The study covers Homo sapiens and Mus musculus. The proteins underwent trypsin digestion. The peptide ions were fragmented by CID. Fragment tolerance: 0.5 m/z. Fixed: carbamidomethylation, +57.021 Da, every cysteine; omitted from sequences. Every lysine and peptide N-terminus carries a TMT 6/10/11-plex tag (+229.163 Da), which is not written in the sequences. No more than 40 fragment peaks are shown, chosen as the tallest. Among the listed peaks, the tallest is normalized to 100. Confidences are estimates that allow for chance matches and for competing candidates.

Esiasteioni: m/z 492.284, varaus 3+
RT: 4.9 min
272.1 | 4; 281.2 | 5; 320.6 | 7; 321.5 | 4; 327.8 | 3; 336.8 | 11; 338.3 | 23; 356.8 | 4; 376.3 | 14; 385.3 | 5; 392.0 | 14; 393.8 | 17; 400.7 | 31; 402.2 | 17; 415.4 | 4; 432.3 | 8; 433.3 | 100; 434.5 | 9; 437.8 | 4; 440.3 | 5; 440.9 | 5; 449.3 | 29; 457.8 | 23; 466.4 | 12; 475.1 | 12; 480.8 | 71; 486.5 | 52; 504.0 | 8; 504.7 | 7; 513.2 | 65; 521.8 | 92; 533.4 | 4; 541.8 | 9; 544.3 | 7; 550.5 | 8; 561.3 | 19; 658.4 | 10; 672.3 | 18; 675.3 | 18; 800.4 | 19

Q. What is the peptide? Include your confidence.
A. GTRAPSDQGK
ID confidence: 99%

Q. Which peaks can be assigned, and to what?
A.
281.2	y3++
356.8	b5++
376.3	y1+
400.7	b6++
415.4	y2-H2O+
433.3	y2+
434.5	y2+ iso1
466.4	y7++
486.5	prec-H2O+++
521.8	b8++
541.8	b9-NH3++ or b9-H2O++
550.5	b9++
561.3	y3+
658.4	y4-H2O+

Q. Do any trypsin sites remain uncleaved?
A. 1, namely after R3.

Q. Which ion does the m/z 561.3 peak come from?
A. m/z 561.3: y3+, the last 3 residues (QGK), charge 1+.

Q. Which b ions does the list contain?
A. b5, b6, b8 and b9.

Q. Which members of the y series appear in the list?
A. y1, y2, y3 and y7.